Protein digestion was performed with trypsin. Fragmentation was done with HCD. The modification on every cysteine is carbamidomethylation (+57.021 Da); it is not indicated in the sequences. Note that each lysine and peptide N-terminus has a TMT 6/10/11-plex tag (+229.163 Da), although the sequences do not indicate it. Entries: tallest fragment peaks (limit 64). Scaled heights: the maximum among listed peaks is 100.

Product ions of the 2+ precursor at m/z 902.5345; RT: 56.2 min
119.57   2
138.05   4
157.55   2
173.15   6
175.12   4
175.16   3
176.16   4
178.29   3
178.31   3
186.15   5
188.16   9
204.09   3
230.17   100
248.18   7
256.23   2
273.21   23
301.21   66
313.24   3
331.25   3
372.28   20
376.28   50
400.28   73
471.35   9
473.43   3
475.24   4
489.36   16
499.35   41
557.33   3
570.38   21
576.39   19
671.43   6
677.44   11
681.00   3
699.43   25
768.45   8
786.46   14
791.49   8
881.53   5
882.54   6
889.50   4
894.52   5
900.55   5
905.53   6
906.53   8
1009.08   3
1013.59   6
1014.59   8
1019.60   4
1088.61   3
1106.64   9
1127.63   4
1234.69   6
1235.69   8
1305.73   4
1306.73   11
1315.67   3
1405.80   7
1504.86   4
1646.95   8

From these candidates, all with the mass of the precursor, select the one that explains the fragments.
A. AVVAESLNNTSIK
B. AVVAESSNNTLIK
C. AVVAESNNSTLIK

Answer: A
Compare the matched b and y ions: 16 for A, 10 for B and 10 for C.

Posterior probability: 0.99
Labelled peaks: 376.28 y1 | 489.36 y2 | 576.39 y3 | 677.44 y4 | 791.49 y5 | 905.53 y6 | 1234.69 y9 | 1305.73 y10 | 301.21 b1 | 400.28 b2 | 499.35 b3 | 570.38 b4 | 699.43 b5 | 786.46 b6 | 1013.59 b8 | 1127.63 b9 | 1088.61 y8-NH3 | 768.45 b6-H2O | 881.53 b7-H2O | 273.21 a1 | 372.28 a2 | 471.35 a3 | 671.43 a5 | 230.17 cleaved tag | 882.54 b7-H2O isotope | 1235.69 y9 isotope